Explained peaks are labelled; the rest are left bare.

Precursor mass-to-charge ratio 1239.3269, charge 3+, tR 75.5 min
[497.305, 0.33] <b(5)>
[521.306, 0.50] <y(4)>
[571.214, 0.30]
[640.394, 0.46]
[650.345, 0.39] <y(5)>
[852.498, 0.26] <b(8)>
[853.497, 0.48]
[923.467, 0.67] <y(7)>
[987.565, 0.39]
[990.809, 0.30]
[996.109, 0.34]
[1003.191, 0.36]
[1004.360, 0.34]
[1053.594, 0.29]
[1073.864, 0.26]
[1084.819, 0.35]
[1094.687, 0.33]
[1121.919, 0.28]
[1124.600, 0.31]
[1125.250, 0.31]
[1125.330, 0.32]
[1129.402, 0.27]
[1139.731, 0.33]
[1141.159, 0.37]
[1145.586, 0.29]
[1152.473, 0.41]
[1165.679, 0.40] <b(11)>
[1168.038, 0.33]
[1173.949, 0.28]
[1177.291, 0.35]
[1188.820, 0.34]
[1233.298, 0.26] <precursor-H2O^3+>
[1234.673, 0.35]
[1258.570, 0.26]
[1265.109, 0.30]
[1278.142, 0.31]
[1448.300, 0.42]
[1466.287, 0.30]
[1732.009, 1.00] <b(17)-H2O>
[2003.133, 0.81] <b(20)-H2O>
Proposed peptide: AQALIQNLSLLLVDASVGTIQC(+57.02)LEEILC(+57.02)EFVQK
Conf.: 0.60
Measured neutral mass: 3714.959 Da

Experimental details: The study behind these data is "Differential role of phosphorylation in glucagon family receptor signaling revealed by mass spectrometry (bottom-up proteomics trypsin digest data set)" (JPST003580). Taxon: Homo sapiens. The sample: strain: FreeStyle 293-F; material: cells; treatment: glucagon (1-29); dose: 1 µM; time: 10 min. Peptides were generated by digestion with trypsin.